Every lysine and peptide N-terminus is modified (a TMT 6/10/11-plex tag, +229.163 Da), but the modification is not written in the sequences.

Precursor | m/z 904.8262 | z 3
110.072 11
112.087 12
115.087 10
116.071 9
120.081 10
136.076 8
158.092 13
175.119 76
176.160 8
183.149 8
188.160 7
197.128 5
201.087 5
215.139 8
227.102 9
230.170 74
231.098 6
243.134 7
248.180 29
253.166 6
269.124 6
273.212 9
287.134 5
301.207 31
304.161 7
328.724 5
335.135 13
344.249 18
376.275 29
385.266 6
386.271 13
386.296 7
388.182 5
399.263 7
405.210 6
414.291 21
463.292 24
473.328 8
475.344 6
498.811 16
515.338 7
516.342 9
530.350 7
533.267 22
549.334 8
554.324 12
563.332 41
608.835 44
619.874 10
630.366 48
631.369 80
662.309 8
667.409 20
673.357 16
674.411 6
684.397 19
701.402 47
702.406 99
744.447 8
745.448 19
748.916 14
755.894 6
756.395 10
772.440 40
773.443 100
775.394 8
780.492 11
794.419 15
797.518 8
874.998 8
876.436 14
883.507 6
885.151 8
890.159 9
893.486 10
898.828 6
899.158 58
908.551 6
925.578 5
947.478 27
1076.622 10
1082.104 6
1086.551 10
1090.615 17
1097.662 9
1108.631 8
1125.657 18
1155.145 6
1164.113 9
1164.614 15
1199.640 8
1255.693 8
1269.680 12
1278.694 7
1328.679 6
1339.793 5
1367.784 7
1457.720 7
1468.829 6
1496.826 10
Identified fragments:
m/z 175.12: y1 +R
m/z 304.16: y2 +E
m/z 405.21: y3 +T
m/z 533.27: y4 +Q
m/z 662.31: y5 +E
m/z 775.39: y6 +L
m/z 876.44: y7 +T
m/z 947.48: y8 +A
m/z 608.84: y10++ +LR
m/z 673.36: y11++ +E
m/z 794.42: y13++ +IE
m/z 1164.11: y20++
m/z 386.27: b1 +R
m/z 797.52: b5
m/z 399.26: b5++
m/z 925.58: b6 +Q
m/z 463.29: b6++
m/z 498.81: b7++ +A
m/z 1125.66: b8 +E
m/z 563.33: b8++
m/z 619.87: b9++ +I
m/z 1367.78: b10 +E
m/z 684.40: b10++
m/z 1496.83: b11 +E
m/z 748.92: b11++
m/z 883.51: b13++ +LR
m/z 1090.62: b17++
m/z 1269.68: b20++ +QTE
m/z 158.09: y1-NH3
m/z 287.13: y2-NH3
m/z 388.18: y3-NH3
m/z 1086.55: y9-NH3
m/z 1199.64: y10-NH3
m/z 1328.68: y11-NH3
m/z 1457.72: y12-NH3
m/z 554.32: b3-NH3
m/z 667.41: b4-NH3
m/z 780.49: b5-NH3
m/z 908.55: b6-NH3
m/z 1108.63: b8-NH3
m/z 875.00: b13-NH3++
m/z 1082.10: b17-NH3++
m/z 1097.66: a8
m/z 1339.79: a10
m/z 1468.83: a11
m/z 898.83: precursor-H2O+++
m/z 899.16: precursor-NH3+++
m/z 197.13: int(TL-H2O)
m/z 201.09: int(AE)
m/z 215.14: int(TL)
m/z 231.10: int(TE)
m/z 243.13: int(EI)
m/z 112.09: imm(R-NH3)
m/z 230.17: tag ion
m/z 1164.61: y20++ 13C
Peptide: RANLLQAEIEELRATLEQTER
Confidence in the match: 99%
Could also be: none close
Modified residues: only the fixed ones | Chemical formula: C112[13C]4H199N34[15N]O39 | Calculated monoisotopic mass: 2711.4769 Da | Mass error: -7.4 ppm | Bond coverage: 16 of 20 | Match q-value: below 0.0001 | Observed mass: 2711.457 Da | Order not shown by the fragments: A2-L5, L12-R13

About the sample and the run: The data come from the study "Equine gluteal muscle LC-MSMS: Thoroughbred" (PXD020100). Source organism: Equus caballus. The digesting enzyme was trypsin. Which instrument? Q Exactive HF.